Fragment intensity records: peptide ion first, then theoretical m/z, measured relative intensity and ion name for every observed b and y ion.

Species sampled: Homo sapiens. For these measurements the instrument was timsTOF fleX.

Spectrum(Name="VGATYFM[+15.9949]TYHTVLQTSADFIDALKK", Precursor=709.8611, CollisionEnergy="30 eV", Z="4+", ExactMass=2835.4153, ms2=[
    (475.271, 999, "y8++"),
    (554.306, 322, "y10++"),
    (574.356, 203, "y5+"),
    (668.859, 728, "y12++"),
    (687.440, 593, "y6+"),
    (694.321, 313, "b12++"),
    (834.508, 178, "y7+"),
    (949.535, 76, "y8+"),
    (975.520, 533, "y17++"),
    (1001.964, 474, "b18++"),
    (1020.572, 517, "y9+"),
    (1026.044, 339, "y18++"),
    (1099.562, 339, "y19++"),
    (1208.652, 398, "y11+"),
    (1254.628, 212, "y21++"),
    (1288.567, 449, "b11+"),
    (1449.795, 93, "y13+")
])

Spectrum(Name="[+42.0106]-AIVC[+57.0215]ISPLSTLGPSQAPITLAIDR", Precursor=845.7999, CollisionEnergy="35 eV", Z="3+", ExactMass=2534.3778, ms2=[
    (549.319, 607, "y10++"),
    (726.414, 226, "y14++"),
    (783.407, 107, "b7+"),
    (801.483, 416, "y7+"),
    (820.454, 214, "y16++"),
    (1105.596, 964, "y21++"),
    (1155.130, 999, "y22++"),
    (1254.676, 892, "b12+"),
    (1552.869, 392, "y15+")
])

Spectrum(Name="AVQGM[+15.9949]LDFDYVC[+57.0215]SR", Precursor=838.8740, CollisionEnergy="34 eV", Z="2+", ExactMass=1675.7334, ms2=[
    (422.182, 999, "y3+"),
    (503.228, 970, "b5+"),
    (521.250, 796, "y4+"),
    (616.312, 565, "b6+"),
    (684.313, 941, "y5+"),
    (731.339, 608, "b7+"),
    (799.340, 840, "y6+"),
    (878.408, 478, "b8+"),
    (946.409, 956, "y7+"),
    (993.435, 709, "b9+"),
    (1061.436, 376, "y8+"),
    (1156.498, 550, "b10+"),
    (1174.520, 883, "y9+"),
    (1255.566, 290, "b11+"),
    (1321.555, 507, "y10+"),
    (1378.577, 652, "y11+"),
    (1506.635, 376, "y12+")
])

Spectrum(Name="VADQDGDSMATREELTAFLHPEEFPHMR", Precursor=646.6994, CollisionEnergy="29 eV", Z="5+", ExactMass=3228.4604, ms2=[
    (286.140, 523, "b3+"),
    (443.218, 357, "y3+"),
    (521.742, 785, "y8++"),
    (540.271, 404, "y4+"),
    (590.272, 833, "y9++"),
    (646.814, 107, "y10++"),
    (701.274, 738, "b7+"),
    (720.348, 999, "y11++"),
    (755.867, 975, "y12++"),
    (788.306, 262, "b8+"),
    (806.390, 630, "y13++"),
    (816.382, 630, "y6+"),
    (862.932, 654, "y14++"),
    (945.425, 738, "y7+"),
    (1042.477, 678, "y8+"),
    (1179.536, 535, "y9+")
])

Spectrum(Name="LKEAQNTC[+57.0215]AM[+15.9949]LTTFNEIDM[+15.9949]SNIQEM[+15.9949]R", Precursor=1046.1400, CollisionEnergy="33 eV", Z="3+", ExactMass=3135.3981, ms2=[
    (451.197, 638, "y3+"),
    (579.255, 999, "y4+"),
    (684.367, 255, "b6+"),
    (692.340, 393, "y5+"),
    (785.415, 298, "b7+"),
    (806.383, 648, "y6+"),
    (893.415, 96, "y7+"),
    (934.930, 691, "b16++"),
    (991.471, 744, "b17++"),
    (1040.450, 723, "y8+"),
    (1155.477, 330, "y9+"),
    (1279.582, 882, "b22++"),
    (1625.766, 510, "b14+")
])

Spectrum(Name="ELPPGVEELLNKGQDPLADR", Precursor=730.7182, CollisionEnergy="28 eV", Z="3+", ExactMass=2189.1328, ms2=[
    (243.134, 669, "b2+"),
    (437.239, 544, "b4+"),
    (494.261, 107, "b5+"),
    (571.320, 490, "y5+"),
    (686.347, 107, "y6+"),
    (722.372, 312, "b7+"),
    (734.891, 687, "y13++"),
    (799.413, 589, "y14++"),
    (814.405, 348, "y7+"),
    (871.427, 196, "y8+"),
    (877.458, 562, "y16++"),
    (925.984, 999, "y17++"),
    (974.510, 616, "y18++"),
    (1113.565, 419, "y10+")
])